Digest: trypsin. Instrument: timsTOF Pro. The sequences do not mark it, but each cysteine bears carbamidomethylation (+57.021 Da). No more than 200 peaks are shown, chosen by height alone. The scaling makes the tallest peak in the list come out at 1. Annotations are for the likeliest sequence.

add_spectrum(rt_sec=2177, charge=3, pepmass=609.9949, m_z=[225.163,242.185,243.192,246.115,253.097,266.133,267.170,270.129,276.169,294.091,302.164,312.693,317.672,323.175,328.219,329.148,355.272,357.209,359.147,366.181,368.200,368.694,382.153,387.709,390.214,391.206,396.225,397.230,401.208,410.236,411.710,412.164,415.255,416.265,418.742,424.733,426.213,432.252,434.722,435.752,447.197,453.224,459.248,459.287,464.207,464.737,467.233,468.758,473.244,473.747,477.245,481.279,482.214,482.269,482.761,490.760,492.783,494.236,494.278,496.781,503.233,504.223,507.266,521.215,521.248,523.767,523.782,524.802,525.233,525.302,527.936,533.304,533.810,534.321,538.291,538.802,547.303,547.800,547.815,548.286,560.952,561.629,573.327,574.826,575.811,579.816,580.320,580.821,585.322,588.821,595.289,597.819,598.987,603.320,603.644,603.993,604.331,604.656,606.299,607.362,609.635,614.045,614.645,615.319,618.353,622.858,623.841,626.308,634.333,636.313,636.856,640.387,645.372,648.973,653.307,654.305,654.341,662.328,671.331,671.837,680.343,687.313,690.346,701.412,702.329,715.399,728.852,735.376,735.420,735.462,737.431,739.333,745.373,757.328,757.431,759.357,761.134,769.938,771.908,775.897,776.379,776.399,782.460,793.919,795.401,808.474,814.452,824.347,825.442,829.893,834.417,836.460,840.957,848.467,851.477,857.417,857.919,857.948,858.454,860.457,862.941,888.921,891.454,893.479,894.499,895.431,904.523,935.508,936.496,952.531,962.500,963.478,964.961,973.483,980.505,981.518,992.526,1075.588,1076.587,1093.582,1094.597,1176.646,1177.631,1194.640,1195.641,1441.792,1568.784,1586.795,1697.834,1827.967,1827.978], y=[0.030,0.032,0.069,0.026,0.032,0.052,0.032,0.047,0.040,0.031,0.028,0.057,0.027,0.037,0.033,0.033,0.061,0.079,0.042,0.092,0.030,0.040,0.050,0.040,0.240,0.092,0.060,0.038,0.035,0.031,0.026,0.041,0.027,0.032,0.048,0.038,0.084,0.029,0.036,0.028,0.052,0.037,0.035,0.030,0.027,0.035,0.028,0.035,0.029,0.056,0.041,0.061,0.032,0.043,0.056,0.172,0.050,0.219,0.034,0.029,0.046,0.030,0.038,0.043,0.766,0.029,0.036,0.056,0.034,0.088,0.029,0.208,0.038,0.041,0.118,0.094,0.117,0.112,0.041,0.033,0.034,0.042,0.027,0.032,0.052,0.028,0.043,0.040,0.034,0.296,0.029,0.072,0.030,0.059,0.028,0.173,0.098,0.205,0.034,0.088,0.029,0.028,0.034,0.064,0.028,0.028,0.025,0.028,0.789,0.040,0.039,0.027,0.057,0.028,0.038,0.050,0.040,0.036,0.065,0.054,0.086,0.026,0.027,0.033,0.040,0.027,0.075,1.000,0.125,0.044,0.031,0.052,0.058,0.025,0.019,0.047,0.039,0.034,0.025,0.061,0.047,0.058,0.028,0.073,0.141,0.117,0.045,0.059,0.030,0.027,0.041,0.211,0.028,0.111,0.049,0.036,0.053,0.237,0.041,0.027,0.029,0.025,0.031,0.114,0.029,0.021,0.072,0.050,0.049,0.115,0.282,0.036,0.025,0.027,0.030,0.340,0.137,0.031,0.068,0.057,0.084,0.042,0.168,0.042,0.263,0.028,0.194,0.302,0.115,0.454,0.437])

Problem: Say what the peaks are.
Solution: {"276.17": "y2 +TR", "390.21": "y3 +N", "521.25": "y4 +M", "634.33": "y5 +I", "317.67": "y5++", "735.38": "y6 +T", "368.20": "y6++", "848.47": "y7 +L", "424.73": "y7++", "935.51": "y8 +S", "992.53": "y9 +G", "1586.80": "y14", "857.95": "y15++ +K", "242.19": "b2 +LK", "355.27": "b3 +L", "607.36": "b5 +DH", "735.42": "b6 +Q", "836.46": "b7 +T", "418.74": "b7++", "893.48": "b8 +G", "980.51": "b9 +S", "490.76": "b9++", "1093.58": "b10 +L", "547.30": "b10++", "1194.64": "b11 +T", "597.82": "b11++", "503.23": "y4-H2O", "504.22": "y4-NH3", "459.25": "y8-H2O++", "671.33": "y12-NH3++", "728.85": "y13-NH3++", "1568.78": "y14-H2O", "1697.83": "y15-NH3", "225.16": "b2-NH3", "962.50": "b9-H2O", "963.48": "b9-NH3", "1075.59": "b10-H2O", "1076.59": "b10-NH3", "538.29": "b10-H2O++", "1176.65": "b11-H2O", "1177.63": "b11-NH3", "588.82": "b11-H2O++", "645.37": "b12-H2O++", "603.99": "precursor-H2O+++", "1827.98": "precursor", "415.26": "SLTI internal", "494.24": "LDHQ internal", "547.80": "b10++ isotope", "604.33": "precursor-H2O+++ isotope", "671.84": "y12-NH3++ isotope", "858.45": "y15++ isotope"}

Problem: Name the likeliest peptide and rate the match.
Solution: LKLDHQTGSLTIMNTR (prob. 0.99)

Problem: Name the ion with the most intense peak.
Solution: The peak at m/z 735.376 is y6: the last 6 residues (TIMNTR), charge 1+.

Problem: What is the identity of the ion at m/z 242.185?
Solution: It is b2 at m/z 242.185: the first 2 residues (LK), charge 1+.

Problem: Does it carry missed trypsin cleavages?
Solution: Yes: after K2 (1 in all).

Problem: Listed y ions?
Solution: y2, y3, y4, y5, y6, y7, y8, y9, y14 and y15.